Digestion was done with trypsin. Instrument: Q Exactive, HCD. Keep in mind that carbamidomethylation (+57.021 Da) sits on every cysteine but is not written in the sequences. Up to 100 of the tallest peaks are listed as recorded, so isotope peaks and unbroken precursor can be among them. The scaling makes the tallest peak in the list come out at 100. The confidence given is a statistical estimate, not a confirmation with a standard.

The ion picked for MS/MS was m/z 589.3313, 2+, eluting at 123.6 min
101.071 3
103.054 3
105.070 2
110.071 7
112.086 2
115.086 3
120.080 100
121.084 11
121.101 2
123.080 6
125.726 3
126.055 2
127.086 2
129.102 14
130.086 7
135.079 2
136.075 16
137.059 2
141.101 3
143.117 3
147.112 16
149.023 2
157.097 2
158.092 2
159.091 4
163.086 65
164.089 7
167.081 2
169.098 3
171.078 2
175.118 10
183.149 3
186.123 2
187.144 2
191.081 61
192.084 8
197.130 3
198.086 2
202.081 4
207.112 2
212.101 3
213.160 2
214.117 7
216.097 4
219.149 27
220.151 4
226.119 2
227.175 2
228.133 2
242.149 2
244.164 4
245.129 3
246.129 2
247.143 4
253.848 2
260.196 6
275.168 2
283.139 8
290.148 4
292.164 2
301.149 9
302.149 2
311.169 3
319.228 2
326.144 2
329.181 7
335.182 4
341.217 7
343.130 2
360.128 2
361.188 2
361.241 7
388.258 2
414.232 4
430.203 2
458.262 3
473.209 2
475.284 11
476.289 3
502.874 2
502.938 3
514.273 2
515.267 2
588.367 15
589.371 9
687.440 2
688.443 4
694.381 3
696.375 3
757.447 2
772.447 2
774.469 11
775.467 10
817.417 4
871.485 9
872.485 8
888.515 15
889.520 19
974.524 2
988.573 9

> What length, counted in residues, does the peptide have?
It contains 10 residues.

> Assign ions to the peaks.
120.080 -> imm(F) | 121.084 -> imm(F) 13C | 129.102 -> y1-H2O | 130.086 -> y1-NH3 | 147.112 -> y1 | 163.086 -> a1 | 164.089 -> a1 13C | 186.123 -> internal VN-CO | 191.081 -> b1 | 192.084 -> b1 13C | 198.086 -> internal NT-H2O | 202.081 -> internal NS | 213.160 -> internal VI | 214.117 -> internal VN | 216.097 -> internal NT | 228.133 -> internal IN | 260.196 -> y2 | 283.139 -> internal VNS-H2O | 290.148 -> b2 | 301.149 -> internal VNS | 311.169 -> internal INT-H2O | 329.181 -> internal INT | 361.241 -> y3 | 414.232 -> internal NSVI | 458.262 -> y4-NH3 | 473.209 -> b4-H2O | 475.284 -> y4 | 476.289 -> y4 13C | 687.440 -> y6 | 757.447 -> y7-NH3 | 774.469 -> y7 | 775.467 -> y7 13C | 817.417 -> b7 | 871.485 -> y8-NH3 | 872.485 -> y8-NH3 13C | 888.515 -> y8

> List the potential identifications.
(carb)-FVNSVINTLK
Confidence: strong, 90%
Competing matches: nothing close